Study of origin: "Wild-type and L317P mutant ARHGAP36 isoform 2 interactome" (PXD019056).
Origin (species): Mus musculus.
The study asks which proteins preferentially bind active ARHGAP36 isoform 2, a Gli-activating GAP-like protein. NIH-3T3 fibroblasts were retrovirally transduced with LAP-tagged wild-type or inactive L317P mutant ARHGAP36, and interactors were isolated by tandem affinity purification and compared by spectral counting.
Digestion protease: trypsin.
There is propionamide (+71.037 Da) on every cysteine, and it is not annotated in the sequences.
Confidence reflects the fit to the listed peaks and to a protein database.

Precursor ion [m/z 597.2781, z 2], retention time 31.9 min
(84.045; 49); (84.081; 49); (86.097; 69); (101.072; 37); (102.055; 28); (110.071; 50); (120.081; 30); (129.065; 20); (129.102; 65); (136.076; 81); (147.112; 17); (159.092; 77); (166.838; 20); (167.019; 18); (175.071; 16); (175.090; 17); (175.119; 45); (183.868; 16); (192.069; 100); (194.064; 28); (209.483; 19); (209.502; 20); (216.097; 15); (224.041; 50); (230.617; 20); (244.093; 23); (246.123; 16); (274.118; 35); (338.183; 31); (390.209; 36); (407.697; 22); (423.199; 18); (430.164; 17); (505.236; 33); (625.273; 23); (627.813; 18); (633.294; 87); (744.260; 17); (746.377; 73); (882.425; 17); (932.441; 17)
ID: SSSWLQDGSAR
Confidence: high
Calculated mass: 1192.5473 Da | Intensity explained: 39% | Protein: Ribosomal protein S6 kinase alpha-4 (Rps6ka4, Q9Z2B9) | Protein's organism: Mus musculus
Assignments: 84.05 (immonium Q-NH3), 86.10 (immonium L/I), 101.07 (immonium Q), 159.09 (immonium W), 175.07 (b2), 175.12 (y1), 216.10 (int GSA), 244.09 (b3-H2O), 390.21 (y4), 505.24 (y5), 633.29 (y6), 746.38 (y7)